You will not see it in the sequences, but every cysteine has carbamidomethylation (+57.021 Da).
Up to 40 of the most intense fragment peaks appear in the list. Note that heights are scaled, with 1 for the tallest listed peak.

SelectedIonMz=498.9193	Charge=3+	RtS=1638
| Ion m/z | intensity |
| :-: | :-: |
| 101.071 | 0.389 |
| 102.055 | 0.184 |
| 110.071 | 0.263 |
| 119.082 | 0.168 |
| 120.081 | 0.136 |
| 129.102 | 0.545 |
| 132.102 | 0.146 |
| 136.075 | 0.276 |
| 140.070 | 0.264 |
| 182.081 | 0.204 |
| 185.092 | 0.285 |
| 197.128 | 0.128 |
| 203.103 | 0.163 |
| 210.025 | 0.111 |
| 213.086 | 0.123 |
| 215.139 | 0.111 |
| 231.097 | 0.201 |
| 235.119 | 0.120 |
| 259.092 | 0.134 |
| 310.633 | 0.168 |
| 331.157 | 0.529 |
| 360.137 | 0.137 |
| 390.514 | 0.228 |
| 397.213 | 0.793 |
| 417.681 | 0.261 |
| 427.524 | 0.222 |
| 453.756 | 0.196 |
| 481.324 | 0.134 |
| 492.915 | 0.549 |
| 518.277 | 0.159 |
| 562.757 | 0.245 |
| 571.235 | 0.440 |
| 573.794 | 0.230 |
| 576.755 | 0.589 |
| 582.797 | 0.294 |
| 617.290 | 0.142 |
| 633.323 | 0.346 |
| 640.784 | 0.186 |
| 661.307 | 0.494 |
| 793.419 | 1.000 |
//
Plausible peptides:
1. QTTEEIPKRETY 99%
Modified residues: none | Formula: C64H103N17O24 | Calculated monoisotopic mass: 1493.7362 Da | Mass error: -0.1 ppm | Cleavages seen: 6 of 11 | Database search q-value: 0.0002 | Source protein: Large ribosomal subunit protein mL37 (MRPL37, Q9BZE1) | Protein's organism: Homo sapiens | Order taken from the database: Q1-T2, P7-T11
Peak annotations: 101.071 (a1) | 102.055 (immonium E) | 136.075 (immonium Y) | 182.081 (y1) | 185.092 (internal TT-H2O) | 203.103 (internal TT) | 213.086 (b2-NH3) | 231.097 (internal TE) | 259.092 (internal EE) | 331.157 (b3) | 360.137 (internal TEE) | 397.213 (y6^2+) | 453.756 (y7^2+) | 492.915 (precursor-H2O^3+) | 518.277 (y8^2+) | 571.235 (b5-H2O) | 573.794 (y9-H2O^2+) | 582.797 (y9^2+) | 633.323 (y10^2+) | 793.419 (y6)

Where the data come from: organism=Homo sapiens. The sample: material: prefrontal cortex, sarkosyl-insoluble filament extract; clinical group: FTLD-TDP type C; extract: sarkosyl-insoluble, chymotrypsin digest; fraction: 1. The protease used was chymotrypsin. Spectra were acquired by HCD fragmentation; the instrument was Q Exactive Plus.